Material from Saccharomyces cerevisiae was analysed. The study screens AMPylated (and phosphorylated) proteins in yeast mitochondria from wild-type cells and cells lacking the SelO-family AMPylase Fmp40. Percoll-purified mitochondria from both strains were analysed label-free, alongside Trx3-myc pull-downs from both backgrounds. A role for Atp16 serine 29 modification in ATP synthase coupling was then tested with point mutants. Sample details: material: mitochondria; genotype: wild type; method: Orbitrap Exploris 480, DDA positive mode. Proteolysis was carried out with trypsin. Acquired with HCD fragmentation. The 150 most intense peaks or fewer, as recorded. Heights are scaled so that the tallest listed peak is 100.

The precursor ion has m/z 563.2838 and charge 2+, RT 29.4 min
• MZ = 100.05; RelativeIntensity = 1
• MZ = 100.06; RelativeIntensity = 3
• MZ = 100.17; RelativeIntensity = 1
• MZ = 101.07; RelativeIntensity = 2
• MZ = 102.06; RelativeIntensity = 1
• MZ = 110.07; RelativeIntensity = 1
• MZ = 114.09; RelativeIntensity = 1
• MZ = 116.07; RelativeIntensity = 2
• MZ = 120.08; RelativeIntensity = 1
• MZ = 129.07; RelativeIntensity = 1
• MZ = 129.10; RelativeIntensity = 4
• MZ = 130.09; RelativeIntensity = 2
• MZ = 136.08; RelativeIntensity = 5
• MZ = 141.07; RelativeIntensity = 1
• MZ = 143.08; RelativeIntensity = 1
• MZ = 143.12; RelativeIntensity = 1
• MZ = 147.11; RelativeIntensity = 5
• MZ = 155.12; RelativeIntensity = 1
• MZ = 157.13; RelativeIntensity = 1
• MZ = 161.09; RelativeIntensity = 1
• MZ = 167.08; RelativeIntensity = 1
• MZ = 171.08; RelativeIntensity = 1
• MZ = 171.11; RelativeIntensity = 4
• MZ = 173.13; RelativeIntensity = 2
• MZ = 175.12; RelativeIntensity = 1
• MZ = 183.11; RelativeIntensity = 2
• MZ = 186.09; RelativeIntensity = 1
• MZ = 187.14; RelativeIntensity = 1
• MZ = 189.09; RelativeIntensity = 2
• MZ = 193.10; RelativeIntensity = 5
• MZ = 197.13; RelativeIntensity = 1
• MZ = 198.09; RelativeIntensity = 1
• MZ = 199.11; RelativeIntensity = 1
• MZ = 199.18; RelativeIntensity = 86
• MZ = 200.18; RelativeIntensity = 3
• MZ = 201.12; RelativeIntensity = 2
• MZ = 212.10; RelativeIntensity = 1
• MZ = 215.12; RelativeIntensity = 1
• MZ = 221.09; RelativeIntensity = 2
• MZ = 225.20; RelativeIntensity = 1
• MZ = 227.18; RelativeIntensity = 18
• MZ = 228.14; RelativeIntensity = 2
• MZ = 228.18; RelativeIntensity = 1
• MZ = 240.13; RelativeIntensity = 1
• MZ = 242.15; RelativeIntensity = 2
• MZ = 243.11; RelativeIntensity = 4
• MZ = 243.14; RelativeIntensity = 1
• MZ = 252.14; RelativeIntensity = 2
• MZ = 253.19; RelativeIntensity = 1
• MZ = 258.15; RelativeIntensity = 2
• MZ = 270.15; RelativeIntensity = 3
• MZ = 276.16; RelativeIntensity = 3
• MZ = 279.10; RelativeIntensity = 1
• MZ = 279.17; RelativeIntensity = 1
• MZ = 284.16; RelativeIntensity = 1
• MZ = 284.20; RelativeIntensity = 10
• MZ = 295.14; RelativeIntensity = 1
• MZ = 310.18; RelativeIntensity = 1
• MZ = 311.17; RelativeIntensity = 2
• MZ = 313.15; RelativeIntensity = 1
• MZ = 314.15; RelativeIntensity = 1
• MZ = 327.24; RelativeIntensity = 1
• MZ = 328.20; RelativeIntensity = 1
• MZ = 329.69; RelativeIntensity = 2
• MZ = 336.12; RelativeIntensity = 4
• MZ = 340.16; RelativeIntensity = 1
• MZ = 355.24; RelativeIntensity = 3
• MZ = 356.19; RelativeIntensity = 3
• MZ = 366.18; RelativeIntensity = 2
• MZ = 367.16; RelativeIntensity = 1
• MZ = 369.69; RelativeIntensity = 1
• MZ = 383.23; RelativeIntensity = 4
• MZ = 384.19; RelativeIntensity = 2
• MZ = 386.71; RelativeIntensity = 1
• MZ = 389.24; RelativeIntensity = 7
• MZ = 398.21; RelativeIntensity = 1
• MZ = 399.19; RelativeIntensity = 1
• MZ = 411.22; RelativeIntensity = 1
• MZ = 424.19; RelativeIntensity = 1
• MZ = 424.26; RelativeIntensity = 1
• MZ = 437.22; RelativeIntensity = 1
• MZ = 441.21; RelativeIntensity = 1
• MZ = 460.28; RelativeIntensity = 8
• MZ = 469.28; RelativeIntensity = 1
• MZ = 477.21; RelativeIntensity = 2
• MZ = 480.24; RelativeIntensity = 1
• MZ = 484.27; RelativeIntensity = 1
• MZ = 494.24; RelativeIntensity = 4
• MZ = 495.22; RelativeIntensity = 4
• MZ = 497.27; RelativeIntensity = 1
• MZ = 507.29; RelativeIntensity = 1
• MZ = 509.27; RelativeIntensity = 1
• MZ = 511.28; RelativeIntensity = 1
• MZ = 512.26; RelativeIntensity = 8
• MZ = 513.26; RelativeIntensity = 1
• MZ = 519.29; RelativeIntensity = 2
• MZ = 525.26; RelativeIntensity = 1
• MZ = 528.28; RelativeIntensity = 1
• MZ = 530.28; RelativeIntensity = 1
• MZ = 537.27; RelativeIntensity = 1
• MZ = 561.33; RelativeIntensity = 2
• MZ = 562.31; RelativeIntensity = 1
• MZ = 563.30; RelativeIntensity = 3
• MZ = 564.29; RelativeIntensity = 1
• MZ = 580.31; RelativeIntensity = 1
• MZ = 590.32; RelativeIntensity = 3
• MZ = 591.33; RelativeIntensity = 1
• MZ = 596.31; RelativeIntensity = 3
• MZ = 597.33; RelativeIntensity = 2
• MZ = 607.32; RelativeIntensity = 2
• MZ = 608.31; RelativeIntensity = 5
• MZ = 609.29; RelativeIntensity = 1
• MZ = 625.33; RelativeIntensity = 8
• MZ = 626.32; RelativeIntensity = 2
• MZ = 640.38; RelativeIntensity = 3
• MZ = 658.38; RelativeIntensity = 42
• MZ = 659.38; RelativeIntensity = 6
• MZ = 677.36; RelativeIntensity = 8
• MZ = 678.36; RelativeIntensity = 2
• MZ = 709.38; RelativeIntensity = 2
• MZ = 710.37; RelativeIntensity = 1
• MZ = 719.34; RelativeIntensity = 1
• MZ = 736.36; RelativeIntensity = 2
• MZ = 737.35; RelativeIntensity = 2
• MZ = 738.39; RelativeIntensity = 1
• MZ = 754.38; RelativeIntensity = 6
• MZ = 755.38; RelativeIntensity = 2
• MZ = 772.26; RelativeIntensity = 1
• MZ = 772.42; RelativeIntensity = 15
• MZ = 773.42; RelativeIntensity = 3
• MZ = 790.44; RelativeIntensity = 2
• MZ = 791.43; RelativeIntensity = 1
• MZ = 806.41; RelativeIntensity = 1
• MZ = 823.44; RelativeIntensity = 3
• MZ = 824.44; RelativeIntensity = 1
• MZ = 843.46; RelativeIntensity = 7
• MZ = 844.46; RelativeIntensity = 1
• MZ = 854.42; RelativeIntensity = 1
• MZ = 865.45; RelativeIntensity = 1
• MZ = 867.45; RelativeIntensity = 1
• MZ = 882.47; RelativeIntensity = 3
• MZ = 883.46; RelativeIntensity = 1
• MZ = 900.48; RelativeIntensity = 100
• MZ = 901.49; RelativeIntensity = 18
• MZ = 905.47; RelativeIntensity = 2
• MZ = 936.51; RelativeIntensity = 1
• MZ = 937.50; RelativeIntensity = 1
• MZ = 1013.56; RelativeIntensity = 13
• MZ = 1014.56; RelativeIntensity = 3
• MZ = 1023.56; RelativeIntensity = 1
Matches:
#1 GYDISAGSISR, tentative
Observed mass: 1124.553 Da
Explained peaks:
175.12 y1
519.29 y5
590.32 y6
677.36 y7
790.44 y8
905.47 y9
221.09 b2
336.12 b3
772.42 y8-H2O
386.71 y8-H2O++
193.10 a2
136.08 immonium Y
591.33 y6 isotope
678.36 y7 isotope
791.43 y8 isotope